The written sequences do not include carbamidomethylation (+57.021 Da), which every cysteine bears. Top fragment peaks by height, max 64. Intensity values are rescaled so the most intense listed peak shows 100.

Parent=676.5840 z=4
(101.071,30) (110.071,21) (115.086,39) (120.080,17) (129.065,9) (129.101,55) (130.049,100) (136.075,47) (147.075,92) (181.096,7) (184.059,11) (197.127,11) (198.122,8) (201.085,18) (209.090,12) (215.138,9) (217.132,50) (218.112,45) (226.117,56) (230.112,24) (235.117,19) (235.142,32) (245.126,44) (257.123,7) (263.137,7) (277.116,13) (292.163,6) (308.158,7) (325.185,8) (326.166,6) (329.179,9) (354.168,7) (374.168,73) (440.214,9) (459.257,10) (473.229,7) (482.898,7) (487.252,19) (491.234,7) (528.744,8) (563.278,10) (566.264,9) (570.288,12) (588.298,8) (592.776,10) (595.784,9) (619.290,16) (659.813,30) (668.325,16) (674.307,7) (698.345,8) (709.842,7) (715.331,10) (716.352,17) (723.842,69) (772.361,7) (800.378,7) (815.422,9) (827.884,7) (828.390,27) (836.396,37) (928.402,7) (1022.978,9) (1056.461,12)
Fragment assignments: 147.075 -> y(1); 218.112 -> y(2); 263.137 -> b(2); 563.278 -> b(5); 828.390 -> b(7); 595.784 -> b(11)^2; 659.813 -> b(12)^2; 440.214 -> b(12)^3; 723.842 -> b(13)^2; 482.898 -> b(13)^3; 772.361 -> b(14)^2; 836.396 -> b(15)^2; 1022.978 -> b(18)^2; 129.065 -> y(1)-H2O; 130.049 -> y(1)-NH3; 201.085 -> y(2)-NH3; 245.126 -> b(2)-H2O; 674.307 -> b(6)-NH3; 715.331 -> b(13)-NH3^2; 827.884 -> b(15)-NH3^2; 235.142 -> a(2); 197.127 -> int(IT-H2O); 198.122 -> int(QP-CO); 215.138 -> int(IT); 226.117 -> int(QP); 230.112 -> int(TQ); 235.117 -> int(HP); 257.123 -> int(QQ); 277.116 -> int(FE); 292.163 -> int(YK); 329.179 -> int(TQV); 374.168 -> int(PFE); 487.252 -> int(PFEI); 491.234 -> int(PHGAQ); 588.298 -> int(PFEIT); 619.290 -> int(PHGAQQ); 716.352 -> int(PFEITQ); 101.071 -> imm. Q; 110.071 -> imm. H; 120.080 -> imm. F; 136.075 -> imm. Y
Proposed peptide: VYKGDQHPHGAQQPQPFEITQVAQ
Match probability: 90%
Elemental formula: C120H179N35O37 | Monoisotopic mass: 2702.3201 Da | Mass error: -4.9 ppm | Bonds covered: 11 of 23 | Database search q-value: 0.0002 | From protein: Large ribosomal subunit protein uL13 (rplM, Q53874) | Taxon: Streptomyces coelicolor

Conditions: Sample organism: Streptomyces coelicolor A3(2). The study tests whether the antibiotic-responsive transcription factor WblC (WhiB7) changes the protein composition of ribosomes during tetracycline stress in Streptomyces coelicolor. 70S ribosome fractions from untreated wild type, tetracycline-treated wild type and tetracycline-treated ΔwblC cells were compared by label-free quantitative proteomics. Recorded for this sample: strain: A3(2); material: 70S ribosome fraction; genotype: wild type; treatment: untreated. The proteins had been digested by trypsin. Note that the data were acquired on Q Exactive with HCD fragmentation.